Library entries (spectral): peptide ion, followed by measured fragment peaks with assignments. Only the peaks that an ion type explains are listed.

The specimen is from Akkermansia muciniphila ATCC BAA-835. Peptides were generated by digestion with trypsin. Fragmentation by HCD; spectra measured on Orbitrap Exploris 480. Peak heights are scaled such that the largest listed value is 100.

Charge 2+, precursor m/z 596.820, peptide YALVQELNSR
136.076 49 imm(Y)
158.092 100 y1-17
175.119 24 y1
207.113 25 a2
235.108 51 b2
348.191 25 b3
489.277 14 y4
618.320 27 y5
845.448 58 y7
958.534 32 y8
Estimated probability: 0.99

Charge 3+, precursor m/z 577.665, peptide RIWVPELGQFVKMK
101.071 7 imm(Q)
120.081 15 imm(F)
129.102 27 y1-18
130.086 5 y1-17
147.113 9 y1
186.087 5 internal-GQ
199.108 9 internal-PE-28
227.103 23 internal-PE
278.151 10 y2
326.699 8 b5(2+)
333.157 7 internal-GQF
382.211 7 b6-18(2+)
391.223 4 b6(2+)
406.248 17 y3
419.236 10 y7(2+)
432.224 5 internal-GQFV
456.272 25 b3
475.779 13 y8(2+)
505.317 12 y4
527.345 26 a4
555.340 100 b4
588.826 13 y10(2+)
652.385 27 b5
753.439 12 a6
780.448 10 y6
781.436 93 b6
820.436 7 y7-17
837.465 46 y7
894.526 11 b7
950.548 19 y8
951.545 21 b8
1079.597 13 b9
1176.650 8 y10
Estimated probability: 0.99

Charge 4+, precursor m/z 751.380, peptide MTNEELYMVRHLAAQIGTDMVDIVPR
104.053 29 imm(M)
175.119 4 y1
205.100 9 a2
233.095 7 b2
255.145 6 y2-17
272.171 17 y2
371.240 22 y3
484.323 35 y4
599.351 100 y5
698.419 34 y6
759.364 5 b12(2+)
794.888 6 b13(2+)
829.452 14 y7
894.433 21 b15(2+)
944.488 10 y8
950.976 9 b16(2+)
979.482 4 b17(2+)
979.984 6 b17(2+) 13C
1045.527 5 y9
1078.529 6 b19-18(2+)
1079.014 10 b19-17(2+)
1084.548 4 y10-18
1087.529 38 b19(2+)
1102.554 9 y10
1144.541 5 b20-17(2+)
1153.048 8 b20(2+)
1260.083 4 b22(2+)
Estimated probability: 0.99

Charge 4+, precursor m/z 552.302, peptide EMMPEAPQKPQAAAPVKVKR
104.053 42 imm(M)
175.119 14 y1
199.107 24 internal-PE-28
226.119 24 internal-PQ
227.102 53 internal-PE
233.095 49 a2
261.090 48 b2
298.140 37 internal-PEA
354.214 16 internal-PQK
363.752 27 y6(2+)
388.912 11 y11(3+)
402.283 10 y3
454.520 69 y17(4+)
454.771 71 y17(4+) 13C
506.647 49 y14(3+)
573.339 9 y16(3+)
582.864 38 y11(2+)
605.691 100 y17(3+)
646.910 19 y12(2+)
649.373 11 y18(3+)
649.705 14 y18(3+) 13C
726.498 43 y6
759.468 56 y14(2+)
794.986 46 y15(2+)
797.534 12 y7
859.509 18 y16(2+)
868.574 10 y8
1164.721 31 y11
Estimated probability: 0.99